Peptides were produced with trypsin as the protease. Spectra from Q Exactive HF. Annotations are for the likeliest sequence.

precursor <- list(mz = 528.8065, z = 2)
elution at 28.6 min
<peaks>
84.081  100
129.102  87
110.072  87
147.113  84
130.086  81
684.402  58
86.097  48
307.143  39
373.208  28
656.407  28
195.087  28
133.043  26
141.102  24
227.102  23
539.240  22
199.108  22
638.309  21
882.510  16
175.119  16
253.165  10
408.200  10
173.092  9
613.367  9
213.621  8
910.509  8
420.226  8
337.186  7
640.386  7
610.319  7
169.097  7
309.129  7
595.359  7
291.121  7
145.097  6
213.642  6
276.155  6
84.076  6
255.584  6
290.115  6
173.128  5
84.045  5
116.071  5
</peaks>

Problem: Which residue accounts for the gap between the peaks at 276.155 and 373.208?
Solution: The gap is 97.053, which matches proline (P), residue mass 97.053.

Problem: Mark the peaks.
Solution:
ion	m/z
imm E-H2O	84.05
imm K-NH3	84.08
imm L/I	86.10
y1-H2O	129.10
y1-NH3	130.09
y1	147.11
y4-H2O 2+	213.62
b2-NH3	253.17
y2	276.16
y3	373.21
b5-H2O	595.36
b5	613.37
a6	656.41
b6	684.40

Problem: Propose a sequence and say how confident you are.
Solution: LRLETAPEK (prob. 0.99)
Likely co-fragmented peptide: HGNVMVIC[+57.0215]K, 2+, precursor 529.27. Ions: b2 195.09, y2 307.14, b3 309.13, b4 408.20, y3 420.23, b5 539.24, b6 638.31